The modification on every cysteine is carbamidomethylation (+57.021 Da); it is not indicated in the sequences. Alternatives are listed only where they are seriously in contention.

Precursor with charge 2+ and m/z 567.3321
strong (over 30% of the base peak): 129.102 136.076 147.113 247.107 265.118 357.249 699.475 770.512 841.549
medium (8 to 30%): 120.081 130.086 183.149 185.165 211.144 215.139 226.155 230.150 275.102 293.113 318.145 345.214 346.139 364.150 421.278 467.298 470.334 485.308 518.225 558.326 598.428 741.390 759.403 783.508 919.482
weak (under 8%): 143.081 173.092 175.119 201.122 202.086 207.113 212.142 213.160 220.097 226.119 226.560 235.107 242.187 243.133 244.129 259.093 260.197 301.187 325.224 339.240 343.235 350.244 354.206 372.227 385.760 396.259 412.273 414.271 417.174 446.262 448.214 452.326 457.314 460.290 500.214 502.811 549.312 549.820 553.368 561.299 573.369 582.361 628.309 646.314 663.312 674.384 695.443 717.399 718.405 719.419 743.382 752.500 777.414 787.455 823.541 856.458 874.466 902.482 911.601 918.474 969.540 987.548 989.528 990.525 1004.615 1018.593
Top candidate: EYAATKLPIK (0.99)
PTMs: none
Calculated monoisotopic mass: 1132.6492 Da
Precursor mass error: +0.4 ppm
Matched intensity: 72%
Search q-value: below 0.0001
From protein: Large ribosomal subunit protein uL16 (rplP, H9UD90)
Position in protein: 119-128
Taxon: Fervidobacterium pennivorans
Specificity: one end was not made by the enzyme
Order taken from the database: none
Interpreted peaks: 265.12 a2; 357.25 y3; 129.10 y1-H2O; 147.11 y1; 841.55 y8; 770.51 y7; 136.08 imm Y; 699.48 y6; 130.09 y1-NH3; 346.14 b3-H2O; 759.40 b7-H2O; 293.11 b2; 470.33 y4; 558.33 prec-H2O++; 275.10 b2-H2O; 421.28 y8++; 183.15 LP-CO internal; 230.15 TK internal; 211.14 LP internal; 598.43 y5; 518.23 b5-H2O; 364.15 b3; 385.76 y7++; 777.41 b7; 143.08 AA internal; 260.20 y2; 502.81 y9++; 235.11 YA internal; 414.27 ATKL internal; 207.11 YA-CO internal; 339.24 y3-H2O; 417.17 b4-H2O; 856.46 b8-H2O; 372.23 AATK internal; 969.54 b9-H2O; 350.24 y6++; 452.33 y4-H2O; 412.27 y8-H2O++; 301.19 ATK internal; 244.13 AAT internal; 823.54 y8-H2O; 226.12 AAT-H2O internal; 646.31 b6-H2O; 987.55 b9; 325.22 TKL-H2O internal; 1004.62 y9; 874.47 b8; 173.09 AT internal; 752.50 y7-H2O; 242.19 y2-H2O; 343.24 TKL internal

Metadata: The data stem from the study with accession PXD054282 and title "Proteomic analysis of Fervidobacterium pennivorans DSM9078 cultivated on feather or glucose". The biological source of the sample is Fervidobacterium pennivorans DSM 9078. Conditions of this sample: strain: DSM 9078; genome: CP003260. Protease: trypsin. Instrument = Orbitrap Exploris 480.